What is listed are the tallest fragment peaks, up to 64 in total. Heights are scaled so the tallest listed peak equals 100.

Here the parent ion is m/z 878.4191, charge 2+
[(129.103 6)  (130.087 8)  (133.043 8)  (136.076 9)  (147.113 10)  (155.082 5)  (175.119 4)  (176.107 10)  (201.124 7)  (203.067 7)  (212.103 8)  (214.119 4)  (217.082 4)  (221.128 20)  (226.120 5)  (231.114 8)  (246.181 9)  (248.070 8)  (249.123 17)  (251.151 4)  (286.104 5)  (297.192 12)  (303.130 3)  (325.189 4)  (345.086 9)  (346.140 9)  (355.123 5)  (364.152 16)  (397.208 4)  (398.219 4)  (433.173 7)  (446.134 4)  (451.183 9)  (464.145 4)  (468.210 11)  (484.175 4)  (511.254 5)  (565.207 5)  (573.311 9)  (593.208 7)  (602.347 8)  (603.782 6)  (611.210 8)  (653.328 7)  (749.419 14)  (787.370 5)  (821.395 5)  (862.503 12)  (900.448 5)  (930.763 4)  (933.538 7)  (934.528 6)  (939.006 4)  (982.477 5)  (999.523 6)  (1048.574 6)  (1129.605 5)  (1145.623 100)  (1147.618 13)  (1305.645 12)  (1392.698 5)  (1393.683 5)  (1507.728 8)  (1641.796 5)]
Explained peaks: 147.113 is y_1, 246.181 is y_2, 602.347 is y_5, 749.419 is y_6, 862.503 is y_7, 933.538 is y_8, 1048.574 is y_9, 1145.623 is y_10, 573.311 is y_10++, 1305.645 is y_11, 653.328 is y_11++, 1392.698 is y_12, 1507.728 is y_13, 249.123 is b_2, 364.152 is b_3, 451.183 is b_4, 611.210 is b_5, 129.103 is y_1-H2O, 130.087 is y_1-NH3, 231.114 is b_2-H2O, 346.140 is b_3-H2O, 433.173 is b_4-H2O, 593.208 is b_5-H2O, 221.128 is a_2, 203.067 is int. DS, 217.082 is int. TD, 248.070 is int. SC(+57.02), 397.208 is int. PDAL, 464.145 is int. TDSC(+57.02), 133.043 is Imm-C(cam)
Top candidate: FTDSC(+57.02)PDALFNELVK - 0.99
Calculated mass: 1754.8185 Da
Share of listed intensity explained: 64%
Source protein: Syntaxin-binding protein 1 (Stxbp1, O08599)
Species: Mus musculus
Neutral mass: 1754.824 Da
Order not fixed by the main ion series: F1-T2, N11-L13

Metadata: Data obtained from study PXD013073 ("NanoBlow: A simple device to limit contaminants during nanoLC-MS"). Sample: Mus musculus. Experimental condition: material: brain tryptic digest; dose: 100 ng peptide injected. The proteins underwent trypsin digestion. Fragment spectra were generated by HCD and measured on Q Exactive.